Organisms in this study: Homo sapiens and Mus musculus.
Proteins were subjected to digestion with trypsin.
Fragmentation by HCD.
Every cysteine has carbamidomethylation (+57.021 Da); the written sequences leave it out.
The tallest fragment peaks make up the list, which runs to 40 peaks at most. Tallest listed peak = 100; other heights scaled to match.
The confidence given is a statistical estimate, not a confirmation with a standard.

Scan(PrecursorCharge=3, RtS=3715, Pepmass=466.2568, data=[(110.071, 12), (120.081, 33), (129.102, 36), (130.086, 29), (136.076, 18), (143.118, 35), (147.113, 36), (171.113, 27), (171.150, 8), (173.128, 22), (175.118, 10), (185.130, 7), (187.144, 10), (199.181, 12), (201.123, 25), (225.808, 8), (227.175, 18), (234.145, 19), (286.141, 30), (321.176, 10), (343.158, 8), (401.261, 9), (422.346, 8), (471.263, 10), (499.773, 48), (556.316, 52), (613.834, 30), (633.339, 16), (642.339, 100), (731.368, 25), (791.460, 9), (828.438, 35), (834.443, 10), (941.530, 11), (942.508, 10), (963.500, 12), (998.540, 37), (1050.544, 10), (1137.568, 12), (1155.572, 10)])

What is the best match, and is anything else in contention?
* LGDLGLGRFFSSK [0.99]

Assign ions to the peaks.
120.081 F immonium, 129.102 y1-H2O, 130.086 y1-NH3, 143.118 a2, 147.113 y1, 171.113 b2, 234.145 y2, 286.141 b3, 321.176 y3, 343.158 int(GDLG), 471.263 y8++, 499.773 y9++, 556.316 y10++, 613.834 y11++, 633.339 y12-H2O++, 642.339 y12++, 828.438 y7, 941.530 y8, 998.540 y9

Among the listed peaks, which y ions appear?
y1, y2, y3, y7, y8, y9, y10, y11 and y12.

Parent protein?
Serine/threonine-protein kinase Nek7 (NEK7, Q8TDX7, Homo sapiens), residues 177 to 189; the same sequence is also encoded elsewhere (other genes: 2).

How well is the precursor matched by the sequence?
The m/z calculates to 466.2576, so the error is -1.8 ppm.